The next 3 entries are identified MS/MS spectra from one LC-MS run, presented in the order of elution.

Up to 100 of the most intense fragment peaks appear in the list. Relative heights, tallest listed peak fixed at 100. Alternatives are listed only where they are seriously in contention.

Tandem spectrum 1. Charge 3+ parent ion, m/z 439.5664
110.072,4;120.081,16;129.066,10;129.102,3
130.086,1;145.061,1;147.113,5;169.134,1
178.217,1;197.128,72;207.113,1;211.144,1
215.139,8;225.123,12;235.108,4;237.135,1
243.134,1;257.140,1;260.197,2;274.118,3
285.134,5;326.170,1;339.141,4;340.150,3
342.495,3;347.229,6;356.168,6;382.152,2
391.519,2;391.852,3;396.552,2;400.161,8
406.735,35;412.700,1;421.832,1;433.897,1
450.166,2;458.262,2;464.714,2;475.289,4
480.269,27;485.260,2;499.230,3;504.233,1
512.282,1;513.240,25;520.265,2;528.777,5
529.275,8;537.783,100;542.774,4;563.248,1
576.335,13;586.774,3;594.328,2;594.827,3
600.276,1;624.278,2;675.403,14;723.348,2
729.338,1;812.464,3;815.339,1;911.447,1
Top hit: EIDFHVTQSLK [confident]
Fragment assignments: 537.783 -> y9^2 | 406.735 -> y7^2 | 480.269 -> y8^2 | 120.081 -> imm. F | 675.403 -> y6 | 576.335 -> y5 | 225.123 -> b2-H2O | 215.139 -> a2 | 400.161 -> int DFH | 347.229 -> y3 | 528.777 -> y9-H2O^2 | 147.113 -> y1 | 285.134 -> int FH | 475.289 -> y4 | 110.072 -> imm. H | 812.464 -> y7 | 499.230 -> int DFHV | 594.827 -> y10^2 M+1 | 340.150 -> b3-H2O | 129.102 -> y1-H2O | 594.328 -> y10^2 | 396.552 -> y10^3 | 624.278 -> b5-H2O | 458.262 -> y4-NH3 | 723.348 -> b6-H2O | 260.197 -> y2 | 130.086 -> y1-NH3 | 257.140 -> int FH-CO | 412.700 -> b7-H2O^2 | 237.135 -> int HV | 243.134 -> b2

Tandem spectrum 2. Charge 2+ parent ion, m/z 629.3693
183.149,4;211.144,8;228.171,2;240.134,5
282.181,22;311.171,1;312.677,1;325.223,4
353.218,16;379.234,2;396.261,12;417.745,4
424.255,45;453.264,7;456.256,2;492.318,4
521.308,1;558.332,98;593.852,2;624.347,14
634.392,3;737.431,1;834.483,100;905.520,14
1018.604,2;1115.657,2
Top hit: AAPLAPLPAPSPR [confident]
Fragment assignments: 834.483 -> y8 | 558.332 -> y11^2 | 424.255 -> b5 | 282.181 -> int APL | 353.218 -> b4 | 624.347 -> y6 | 905.520 -> y9 | 396.261 -> a5 | 211.144 -> int PL | 453.264 -> y9^2 | 240.134 -> b3 | 325.223 -> a4 | 417.745 -> y8^2 | 183.149 -> int PL-CO | 492.318 -> int PLAPL | 634.392 -> b7 | 1018.604 -> y10 | 593.852 -> y12^2 | 456.256 -> y4 | 379.234 -> int PLAP | 1115.657 -> y11 | 737.431 -> y7 | 521.308 -> b6 | 312.677 -> y6^2

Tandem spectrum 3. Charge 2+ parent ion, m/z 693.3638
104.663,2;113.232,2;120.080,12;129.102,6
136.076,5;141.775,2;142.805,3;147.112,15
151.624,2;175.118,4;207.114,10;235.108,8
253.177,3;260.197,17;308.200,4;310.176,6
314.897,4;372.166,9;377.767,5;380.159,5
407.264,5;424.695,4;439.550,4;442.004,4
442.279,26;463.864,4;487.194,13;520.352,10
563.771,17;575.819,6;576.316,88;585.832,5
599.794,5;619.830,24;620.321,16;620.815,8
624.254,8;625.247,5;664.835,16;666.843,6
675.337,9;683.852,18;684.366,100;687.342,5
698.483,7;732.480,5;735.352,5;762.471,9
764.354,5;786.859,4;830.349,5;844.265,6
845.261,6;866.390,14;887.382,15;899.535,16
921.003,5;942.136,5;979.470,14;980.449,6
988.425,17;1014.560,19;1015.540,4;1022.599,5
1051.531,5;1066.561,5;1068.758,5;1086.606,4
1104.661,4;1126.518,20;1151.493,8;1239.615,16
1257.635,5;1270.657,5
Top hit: FSHDHLELFLK [confident]
Fragment assignments: 684.366 -> parent-H2O^2 | 576.316 -> y9^2 | 619.830 -> y10^2 | 1126.518 -> b9 | 1014.560 -> y8 | 563.771 -> b9^2 | 260.197 -> y2 | 620.321 -> b10^2 | 899.535 -> y7 | 1239.615 -> b10 | 147.112 -> y1 | 979.470 -> b8 | 866.390 -> b7 | 487.194 -> b4 | 120.080 -> imm. F | 520.352 -> y4 | 207.114 -> a2 | 762.471 -> y6 | 372.166 -> b3 | 235.108 -> b2 | 624.254 -> b5 | 129.102 -> y1-H2O | 407.264 -> y3 | 424.695 -> b7-H2O^2

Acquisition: Sample details: run type: standard. Peptides were fragmented with HCD. The peptides are synthetic standards.